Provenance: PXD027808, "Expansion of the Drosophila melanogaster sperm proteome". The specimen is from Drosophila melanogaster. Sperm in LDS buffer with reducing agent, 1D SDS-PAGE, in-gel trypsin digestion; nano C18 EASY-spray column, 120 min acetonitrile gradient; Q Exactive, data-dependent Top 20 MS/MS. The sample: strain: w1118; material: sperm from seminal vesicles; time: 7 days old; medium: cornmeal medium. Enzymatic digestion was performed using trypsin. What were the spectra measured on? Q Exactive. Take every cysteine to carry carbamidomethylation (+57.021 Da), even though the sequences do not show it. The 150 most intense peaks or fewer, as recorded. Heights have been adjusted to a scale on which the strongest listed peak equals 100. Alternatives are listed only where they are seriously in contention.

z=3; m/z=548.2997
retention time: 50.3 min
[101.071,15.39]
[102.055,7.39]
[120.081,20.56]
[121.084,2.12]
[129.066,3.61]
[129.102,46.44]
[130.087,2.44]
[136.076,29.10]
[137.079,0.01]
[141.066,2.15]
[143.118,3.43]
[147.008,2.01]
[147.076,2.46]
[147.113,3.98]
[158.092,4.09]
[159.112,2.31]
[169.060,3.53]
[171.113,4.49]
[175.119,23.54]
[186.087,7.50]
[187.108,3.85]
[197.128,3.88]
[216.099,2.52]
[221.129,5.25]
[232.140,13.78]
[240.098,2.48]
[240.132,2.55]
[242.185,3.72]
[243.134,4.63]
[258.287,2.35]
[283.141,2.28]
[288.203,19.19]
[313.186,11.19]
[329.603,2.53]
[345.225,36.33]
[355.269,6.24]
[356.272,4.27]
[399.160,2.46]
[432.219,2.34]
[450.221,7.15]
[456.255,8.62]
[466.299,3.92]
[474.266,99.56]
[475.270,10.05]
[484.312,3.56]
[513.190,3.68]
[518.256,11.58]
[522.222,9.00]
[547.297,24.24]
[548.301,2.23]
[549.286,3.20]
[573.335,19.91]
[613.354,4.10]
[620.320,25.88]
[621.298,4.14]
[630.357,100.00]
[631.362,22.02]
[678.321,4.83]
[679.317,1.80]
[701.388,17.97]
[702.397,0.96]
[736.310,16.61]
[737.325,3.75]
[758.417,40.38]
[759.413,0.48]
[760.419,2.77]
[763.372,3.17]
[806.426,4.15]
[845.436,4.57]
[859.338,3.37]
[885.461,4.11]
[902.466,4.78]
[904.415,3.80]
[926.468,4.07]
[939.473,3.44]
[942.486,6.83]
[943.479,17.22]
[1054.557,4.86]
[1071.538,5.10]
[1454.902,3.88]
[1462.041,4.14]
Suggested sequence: KLIEEQGSGAGVEIGR (0.90)
Modifications: none; Calculated mass: 1641.8686 Da; Error: +5.3 ppm; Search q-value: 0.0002; Residues whose order the peaks leave open: K1-L2
Annotation:
101.07 → Q immonium
102.06 → E immonium
129.07 → GA internal
143.12 → IG-CO internal
158.09 → y1-NH3+
171.11 → IG internal
175.12 → y1+
186.09 → QG internal
216.10 → SGA internal
232.14 → y2+
242.19 → b2+
243.13 → IE internal
345.23 → y3+
355.27 → b3+
456.26 → y4-H2O+
466.30 → b4-H2O+
474.27 → y4+
475.27 → y4+ isotope
484.31 → b4+
573.34 → y5+
613.35 → b5+
630.36 → y6+
631.36 → y6+ isotope
701.39 → y7+
702.40 → y7+ isotope
758.42 → y8+
845.44 → y9+
885.46 → b8+
902.47 → y10+
942.49 → b9+